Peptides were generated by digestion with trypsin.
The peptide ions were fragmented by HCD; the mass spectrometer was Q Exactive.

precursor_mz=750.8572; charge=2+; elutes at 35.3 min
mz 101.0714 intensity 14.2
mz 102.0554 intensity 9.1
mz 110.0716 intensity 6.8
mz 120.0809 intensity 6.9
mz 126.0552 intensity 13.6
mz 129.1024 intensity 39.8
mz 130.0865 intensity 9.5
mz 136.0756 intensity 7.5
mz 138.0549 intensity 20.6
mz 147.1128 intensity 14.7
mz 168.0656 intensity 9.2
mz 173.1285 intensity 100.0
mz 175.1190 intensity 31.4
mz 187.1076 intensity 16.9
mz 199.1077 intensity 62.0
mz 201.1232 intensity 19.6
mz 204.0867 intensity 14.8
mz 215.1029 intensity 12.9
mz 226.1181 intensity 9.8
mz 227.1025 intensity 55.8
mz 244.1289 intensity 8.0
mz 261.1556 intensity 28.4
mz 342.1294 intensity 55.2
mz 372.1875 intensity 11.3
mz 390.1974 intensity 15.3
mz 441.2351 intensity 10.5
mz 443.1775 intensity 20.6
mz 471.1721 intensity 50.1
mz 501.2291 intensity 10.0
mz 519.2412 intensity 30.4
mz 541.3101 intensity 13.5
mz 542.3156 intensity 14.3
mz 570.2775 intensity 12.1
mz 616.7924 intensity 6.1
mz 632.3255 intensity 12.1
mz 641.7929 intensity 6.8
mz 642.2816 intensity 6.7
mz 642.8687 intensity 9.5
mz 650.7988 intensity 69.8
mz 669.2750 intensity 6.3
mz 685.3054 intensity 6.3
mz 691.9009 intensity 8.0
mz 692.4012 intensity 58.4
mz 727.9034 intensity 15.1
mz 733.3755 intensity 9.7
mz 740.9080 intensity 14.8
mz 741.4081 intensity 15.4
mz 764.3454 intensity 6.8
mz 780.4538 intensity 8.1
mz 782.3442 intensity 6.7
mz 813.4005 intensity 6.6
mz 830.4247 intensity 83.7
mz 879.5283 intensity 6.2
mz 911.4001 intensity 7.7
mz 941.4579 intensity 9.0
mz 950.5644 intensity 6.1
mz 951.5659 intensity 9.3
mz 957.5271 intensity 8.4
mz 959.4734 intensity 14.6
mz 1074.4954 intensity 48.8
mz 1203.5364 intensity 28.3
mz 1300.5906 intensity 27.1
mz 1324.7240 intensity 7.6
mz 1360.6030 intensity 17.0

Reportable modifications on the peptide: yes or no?
No, there is none to report.

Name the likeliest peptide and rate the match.
TVPEDEPTIEENK
Match probability: 0.99

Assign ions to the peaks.
E immonium (102.0554), y1-H2O+ (129.1024), y1-NH3+ (130.0865), y1+ (147.1128), a2+ (173.1285), PT internal (199.1077), b2+ (201.1232), PE internal (227.1025), y2-NH3+ (244.1289), y2+ (261.1556), PED internal (342.1294), y3-H2O+ (372.1875), y3+ (390.1974), EPTI internal (441.2351), DEPT internal (443.1775), PEDE internal (471.1721), y4-H2O+ (501.2291), y4+ (519.2412), PTIEE internal (570.2775), y5+ (632.3255), y11-H2O++ (641.7929), y11-NH3++ (642.2816), y11++ (650.7988), PEDEPT internal (669.2750), y6+ (733.3755), y7-NH3+ (813.4005), y7+ (830.4247), y8-H2O+ (941.4579), y8+ (959.4734), y9+ (1074.4954), y10+ (1203.5364), y11+ (1300.5906)

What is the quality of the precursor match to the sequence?
Theoretical m/z 750.8568; mass error +0.5 ppm.

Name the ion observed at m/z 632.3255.
The annotation at m/z 632.3255 is y5+, which stands for the last 5 residues (IEENK), charge 1+.